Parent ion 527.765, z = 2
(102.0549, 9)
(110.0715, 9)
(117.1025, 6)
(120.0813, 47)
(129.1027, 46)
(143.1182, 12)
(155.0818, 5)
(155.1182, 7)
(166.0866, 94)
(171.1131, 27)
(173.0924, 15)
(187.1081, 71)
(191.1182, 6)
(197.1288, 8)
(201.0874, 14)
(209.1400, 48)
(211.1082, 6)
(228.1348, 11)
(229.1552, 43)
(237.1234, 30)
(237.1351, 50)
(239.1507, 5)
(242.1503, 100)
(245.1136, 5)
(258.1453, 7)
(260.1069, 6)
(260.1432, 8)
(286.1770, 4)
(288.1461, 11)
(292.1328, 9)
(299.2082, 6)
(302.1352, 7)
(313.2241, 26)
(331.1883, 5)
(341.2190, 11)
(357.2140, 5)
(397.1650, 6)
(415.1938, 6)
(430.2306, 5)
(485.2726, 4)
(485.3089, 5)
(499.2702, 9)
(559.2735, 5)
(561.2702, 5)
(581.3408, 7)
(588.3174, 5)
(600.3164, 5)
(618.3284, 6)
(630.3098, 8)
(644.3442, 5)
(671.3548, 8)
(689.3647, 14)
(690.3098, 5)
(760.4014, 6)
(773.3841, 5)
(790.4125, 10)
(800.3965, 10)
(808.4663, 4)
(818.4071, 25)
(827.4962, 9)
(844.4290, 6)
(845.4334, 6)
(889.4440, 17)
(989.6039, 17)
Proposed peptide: KMKETAEAF (confidence 99%)
Modified residues: none
Molecular formula: C46H75N11O15S
Intensity explained: 30%
Backbone bonds with an ion: 5 of 8
Protein match: Heat shock protein hsp-1 (hsp-1, P09446)
Residues: 127-135
Taxon: Caenorhabditis elegans
Order not fixed by the main ion series: K1-M2, K3-T5
Peak annotations: 166.09 y1 | 237.12 y2 | 260.14 b2 | 618.33 b5 | 689.36 b6 | 818.41 b7 | 889.44 b8 | 499.27 b4-18 | 600.32 b5-18 | 671.35 b6-18 | 800.40 b7-18 | 790.41 a7 | 302.14 internal ETA | 430.23 internal KETA | 102.05 imm(E) | 120.08 imm(F)

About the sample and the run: The sample derives from Caenorhabditis elegans. Conditions of this sample: strain: syp-4::ha(ie29); gfp::cosa-1(meIs8); genotype: HA-tagged SYP-4, GFP-tagged COSA-1; material: meiotic nuclei from germline; time: young adult (48 hours after L1); medium: peptone-enriched nematode growth medium with E. coli OP50; treatment: bait: anti-HA antibody (SYP-4::HA); extract: anti-HA immunoprecipitation, in-gel digestion. Proteolysis: chymotrypsin.